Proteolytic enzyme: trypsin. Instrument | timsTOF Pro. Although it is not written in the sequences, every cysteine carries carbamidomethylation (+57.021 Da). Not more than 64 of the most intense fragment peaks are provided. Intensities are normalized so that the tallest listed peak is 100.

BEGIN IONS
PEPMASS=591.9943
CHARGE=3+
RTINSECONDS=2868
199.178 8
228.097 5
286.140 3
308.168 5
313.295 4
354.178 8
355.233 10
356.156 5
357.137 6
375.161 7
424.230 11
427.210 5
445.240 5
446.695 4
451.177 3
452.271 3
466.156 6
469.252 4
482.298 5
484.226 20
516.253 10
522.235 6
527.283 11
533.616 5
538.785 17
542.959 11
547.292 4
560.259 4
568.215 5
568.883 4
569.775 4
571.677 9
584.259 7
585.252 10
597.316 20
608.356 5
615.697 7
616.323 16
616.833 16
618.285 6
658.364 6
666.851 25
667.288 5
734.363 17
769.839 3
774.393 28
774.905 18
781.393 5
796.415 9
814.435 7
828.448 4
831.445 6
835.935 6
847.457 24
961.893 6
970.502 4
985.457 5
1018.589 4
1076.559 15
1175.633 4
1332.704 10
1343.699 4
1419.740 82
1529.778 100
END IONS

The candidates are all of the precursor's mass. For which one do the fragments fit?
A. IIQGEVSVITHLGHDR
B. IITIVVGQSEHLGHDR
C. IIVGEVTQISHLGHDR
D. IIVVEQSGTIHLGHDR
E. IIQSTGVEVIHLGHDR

Candidate E. Matching b and y ions: 7 for A, 5 for B, 5 for C, 7 for D and 13 for E.

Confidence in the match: firm, 99%
Fragment ions: 199.178 a2 | 286.140 int. GVE | 355.233 b3 | 424.230 y7++ | 427.210 y3 | 484.226 y4 | 597.316 y5 | 616.323 y11++ | 666.851 y12++ | 734.363 y6 | 774.393 y14++ | 828.448 b8 | 847.457 y7 | 1332.704 y12 | 1419.740 y13 | 1529.778 y14-H2O